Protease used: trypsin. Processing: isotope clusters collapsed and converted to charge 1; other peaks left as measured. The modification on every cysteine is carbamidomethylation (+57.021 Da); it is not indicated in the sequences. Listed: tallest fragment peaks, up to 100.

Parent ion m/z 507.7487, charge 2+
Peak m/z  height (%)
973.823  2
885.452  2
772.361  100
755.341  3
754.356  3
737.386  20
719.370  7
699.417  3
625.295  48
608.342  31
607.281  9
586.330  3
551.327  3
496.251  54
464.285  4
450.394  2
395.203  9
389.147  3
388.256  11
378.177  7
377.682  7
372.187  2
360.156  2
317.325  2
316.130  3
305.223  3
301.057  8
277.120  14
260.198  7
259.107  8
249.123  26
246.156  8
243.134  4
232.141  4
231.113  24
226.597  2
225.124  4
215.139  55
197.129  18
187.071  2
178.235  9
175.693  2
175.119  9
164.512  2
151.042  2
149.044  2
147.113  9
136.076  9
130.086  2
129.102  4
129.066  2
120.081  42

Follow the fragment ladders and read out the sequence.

Precursor m/z 507.7487, charge 2+, neutral mass 1013.483 Da.

y series, C-terminal end first, starting from the mass of water plus a proton (19.018):
y1 175.119: +156.101 = R
y2 232.141: +57.022 = G
y3 395.203: +163.062 = Y
y4 496.251: +101.048 = T
y5 625.295: +129.044 = E
y6 772.361: +147.066 = F
y7 885.452: +113.091 = L/I
Spacing between the final y ion and MH+: 129.04 = E

Matched to EIFETYGR, 1013.482 Da calc. Telling L from I takes more than these masses.

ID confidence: very strong
Matched peaks:
175.119 y1
232.141 y2
395.203 y3
496.251 y4
625.295 y5
772.361 y6
885.452 y7
243.134 b2
378.177 y3-NH3
607.281 y5-H2O
754.356 y6-H2O
755.341 y6-NH3
377.682 y6-H2O^2
225.124 b2-H2O
215.139 a2
249.123 int FE-CO
259.107 int FE-H2O
277.120 int FE
120.081 Imm-F
136.076 Imm-Y